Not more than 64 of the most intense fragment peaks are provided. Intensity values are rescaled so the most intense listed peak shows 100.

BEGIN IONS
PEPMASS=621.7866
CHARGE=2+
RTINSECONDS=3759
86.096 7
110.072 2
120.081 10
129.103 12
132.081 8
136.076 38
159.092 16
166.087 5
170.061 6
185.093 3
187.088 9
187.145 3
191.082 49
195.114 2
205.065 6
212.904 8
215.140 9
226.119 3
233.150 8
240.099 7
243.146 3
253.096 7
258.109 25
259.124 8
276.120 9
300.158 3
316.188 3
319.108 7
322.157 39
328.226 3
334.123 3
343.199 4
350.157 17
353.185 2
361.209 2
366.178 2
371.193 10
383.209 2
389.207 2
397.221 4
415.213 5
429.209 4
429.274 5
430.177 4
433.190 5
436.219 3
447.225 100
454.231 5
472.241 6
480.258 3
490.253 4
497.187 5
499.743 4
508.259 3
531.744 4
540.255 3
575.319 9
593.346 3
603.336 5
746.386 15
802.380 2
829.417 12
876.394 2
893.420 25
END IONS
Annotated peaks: 166.09 (y1 +F), 447.23 (y4 +PPS), 575.32 (y5 +K), 746.39 (y7 +GN), 893.42 (y8 +M[Oxidation]), 540.26 (y9^2 +W), 497.19 (b3 +YWM[Oxidation]), 876.39 (y8-NH3), 508.26 (y9-CH4SO^2), 531.74 (y9-NH3^2), 433.19 (b3-CH4SO), 322.16 (a2), 185.09 (internal PS), 195.11 (internal PP), 205.07 (internal M[Oxidation]G), 243.15 (internal NK), 319.11 (internal M[Oxidation]GN), 334.12 (internal WM[Oxidation]), 397.22 (internal GNKP), 120.08 (imm. F), 136.08 (imm. Y), 159.09 (imm. W)
Putative IDs:
1. YWM[Oxidation]GNKPPSF: high, 99%
Mods: oxidation on M3; Chemical formula: C59H79N13O15S; Monoisotopic mass: 1241.5539 Da; Bonds covered: 6 of 9; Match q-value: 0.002

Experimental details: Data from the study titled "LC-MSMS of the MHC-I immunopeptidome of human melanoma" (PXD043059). Taxon: Homo sapiens. The spectra come from peptides that were not subjected to protease digestion. Recorded on orbitrap.